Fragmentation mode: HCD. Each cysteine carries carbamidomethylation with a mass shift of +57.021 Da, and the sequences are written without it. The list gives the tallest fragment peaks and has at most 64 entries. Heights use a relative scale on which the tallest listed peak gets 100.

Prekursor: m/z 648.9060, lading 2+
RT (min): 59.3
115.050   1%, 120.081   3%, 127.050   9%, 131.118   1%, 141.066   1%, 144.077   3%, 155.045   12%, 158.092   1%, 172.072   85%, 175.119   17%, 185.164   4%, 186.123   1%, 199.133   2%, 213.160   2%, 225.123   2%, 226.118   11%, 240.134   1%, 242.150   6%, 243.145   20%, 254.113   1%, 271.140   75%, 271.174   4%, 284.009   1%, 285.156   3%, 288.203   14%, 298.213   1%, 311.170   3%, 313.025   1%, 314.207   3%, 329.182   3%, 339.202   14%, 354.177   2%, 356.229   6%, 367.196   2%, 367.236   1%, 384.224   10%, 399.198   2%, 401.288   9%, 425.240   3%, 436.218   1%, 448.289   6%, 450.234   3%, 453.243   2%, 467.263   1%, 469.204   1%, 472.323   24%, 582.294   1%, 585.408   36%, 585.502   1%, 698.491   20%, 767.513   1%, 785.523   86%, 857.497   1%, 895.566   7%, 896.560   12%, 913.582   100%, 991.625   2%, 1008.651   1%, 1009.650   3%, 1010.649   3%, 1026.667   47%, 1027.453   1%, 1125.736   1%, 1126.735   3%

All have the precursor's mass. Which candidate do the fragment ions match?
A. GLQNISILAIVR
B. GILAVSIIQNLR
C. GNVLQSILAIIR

C fits best.

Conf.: 99%
Peak identities: 144.08 a2, 155.05 b2-NH3, 158.09 y1-NH3, 172.07 b2, 175.12 y1, 185.16 VL-CO internal, 213.16 VL internal, 242.15 LQ internal, 243.15 a3, 254.11 b3-NH3, 271.14 b3, 271.17 y2-NH3, 288.20 y2, 298.21 ILA internal, 311.17 LQS-H2O internal, 314.21 SIL internal, 329.18 LQS internal, 356.23 a4, 367.20 b4-NH3, 384.22 b4, 401.29 y3, 448.29 y8-H2O++, 472.32 y4, 585.41 y5, 698.49 y6, 767.51 y7-H2O, 785.52 y7, 895.57 y8-H2O, 896.56 y8-NH3, 913.58 y8, 1008.65 y9-H2O, 1026.67 y9, 1125.74 y10